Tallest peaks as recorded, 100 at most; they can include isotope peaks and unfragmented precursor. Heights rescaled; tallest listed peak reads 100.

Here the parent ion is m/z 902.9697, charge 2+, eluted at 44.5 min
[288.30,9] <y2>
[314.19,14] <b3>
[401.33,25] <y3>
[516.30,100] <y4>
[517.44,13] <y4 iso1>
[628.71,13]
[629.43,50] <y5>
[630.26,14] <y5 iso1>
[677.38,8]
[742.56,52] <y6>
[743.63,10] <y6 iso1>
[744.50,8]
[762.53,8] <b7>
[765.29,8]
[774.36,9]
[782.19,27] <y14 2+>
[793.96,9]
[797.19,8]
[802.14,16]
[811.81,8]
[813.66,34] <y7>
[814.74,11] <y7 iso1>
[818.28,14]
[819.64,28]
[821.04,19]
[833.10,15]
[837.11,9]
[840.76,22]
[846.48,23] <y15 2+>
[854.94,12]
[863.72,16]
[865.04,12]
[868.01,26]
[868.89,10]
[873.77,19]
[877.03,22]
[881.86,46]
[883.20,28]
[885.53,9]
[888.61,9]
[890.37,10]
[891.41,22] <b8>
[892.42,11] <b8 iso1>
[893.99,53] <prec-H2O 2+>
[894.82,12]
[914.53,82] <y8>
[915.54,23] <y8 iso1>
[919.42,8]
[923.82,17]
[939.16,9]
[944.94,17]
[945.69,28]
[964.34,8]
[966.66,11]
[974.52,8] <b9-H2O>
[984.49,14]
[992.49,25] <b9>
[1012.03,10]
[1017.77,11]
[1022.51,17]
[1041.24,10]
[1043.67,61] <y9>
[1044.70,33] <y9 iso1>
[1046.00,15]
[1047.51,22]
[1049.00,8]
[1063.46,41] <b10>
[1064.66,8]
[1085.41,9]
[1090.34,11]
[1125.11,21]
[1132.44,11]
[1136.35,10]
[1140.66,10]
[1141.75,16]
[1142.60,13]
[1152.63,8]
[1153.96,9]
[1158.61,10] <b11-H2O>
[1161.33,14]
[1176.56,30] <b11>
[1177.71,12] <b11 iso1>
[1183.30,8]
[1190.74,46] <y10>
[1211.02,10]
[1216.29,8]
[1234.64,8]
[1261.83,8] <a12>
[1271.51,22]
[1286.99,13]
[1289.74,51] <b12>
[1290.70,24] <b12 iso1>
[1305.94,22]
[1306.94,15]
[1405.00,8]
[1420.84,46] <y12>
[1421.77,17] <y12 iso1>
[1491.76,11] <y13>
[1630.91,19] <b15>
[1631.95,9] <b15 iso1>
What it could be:
#1 LEAADDFETALIDLLR [very strong, 99%]
Calculated monoisotopic mass: 1803.9254 Da
Mass error: -0.3 ppm
Share of listed intensity explained: 54%
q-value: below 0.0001
Taxon: Eubacterium limosum
Precursor neutral mass: 1803.925 Da
Order taken from the database: none

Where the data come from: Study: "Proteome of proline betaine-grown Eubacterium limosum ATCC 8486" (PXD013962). The biological source of the sample is Eubacterium limosum. The study asks which enzymes let the human gut acetogen Eubacterium limosum demethylate proline betaine to N-methyl proline. Cells grown on defined medium with proline betaine were profiled by proteomics, and the proteomes were compared with lactate-grown cells to find the proline betaine:tetrahydrofolate methyltransferase system. Conditions of this sample: strain: ATCC 8486; material: cells; medium: defined medium with 50 mM proline betaine; treatment: growth substrate proline betaine. Enzymatic digestion was performed using trypsin. Data acquired on Orbitrap Fusion. Fragment masses are of low resolution, good to about 0.5 m/z.